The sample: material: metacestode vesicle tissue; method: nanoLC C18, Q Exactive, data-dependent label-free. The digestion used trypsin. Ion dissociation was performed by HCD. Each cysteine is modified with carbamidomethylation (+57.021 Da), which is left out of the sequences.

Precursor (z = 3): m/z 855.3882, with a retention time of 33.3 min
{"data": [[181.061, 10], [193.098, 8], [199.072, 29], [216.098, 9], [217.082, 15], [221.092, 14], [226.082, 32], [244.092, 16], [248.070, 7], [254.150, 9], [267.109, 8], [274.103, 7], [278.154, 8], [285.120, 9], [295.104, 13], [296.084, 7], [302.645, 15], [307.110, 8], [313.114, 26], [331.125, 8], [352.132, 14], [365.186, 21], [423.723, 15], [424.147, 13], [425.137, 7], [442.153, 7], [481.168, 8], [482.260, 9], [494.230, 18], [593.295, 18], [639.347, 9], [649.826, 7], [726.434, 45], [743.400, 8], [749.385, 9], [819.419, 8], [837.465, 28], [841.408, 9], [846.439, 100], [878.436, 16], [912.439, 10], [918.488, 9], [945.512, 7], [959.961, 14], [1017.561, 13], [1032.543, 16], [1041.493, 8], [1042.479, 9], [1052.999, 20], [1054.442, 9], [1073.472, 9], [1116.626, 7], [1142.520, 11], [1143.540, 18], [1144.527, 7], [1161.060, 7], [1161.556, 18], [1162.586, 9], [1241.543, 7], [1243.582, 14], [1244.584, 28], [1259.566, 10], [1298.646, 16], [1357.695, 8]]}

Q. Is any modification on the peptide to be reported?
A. No modification to report.

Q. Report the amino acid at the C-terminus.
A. Lysine (K)

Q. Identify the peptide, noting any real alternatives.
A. ENSEGEYSQLEHESVPGVVESMK, 99%

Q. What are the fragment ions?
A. 199.07 = internal-SE-H2O, 216.10 = a2, 217.08 = internal-SE, 226.08 = b2-H2O, 244.09 = b2, 254.15 = internal-VPG, 267.11 = internal-EH, 274.10 = internal-SEG, 278.15 = y2, 313.11 = b3-H2O, 331.13 = b3, 365.19 = y3, 423.72 = y8(2+), 442.15 = b4-H2O, 482.26 = internal-PGVVE, 494.23 = y4, 593.30 = y5, 649.83 = y12(2+), 749.39 = y7, 846.44 = y8, 878.44 = y16(2+), 945.51 = y9, 959.96 = y17(2+), 1032.54 = y10, 1053.00 = y19(2+), 1298.65 = y12

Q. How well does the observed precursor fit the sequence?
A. Since the calculated m/z is 855.3868, the error works out to +1.7 ppm.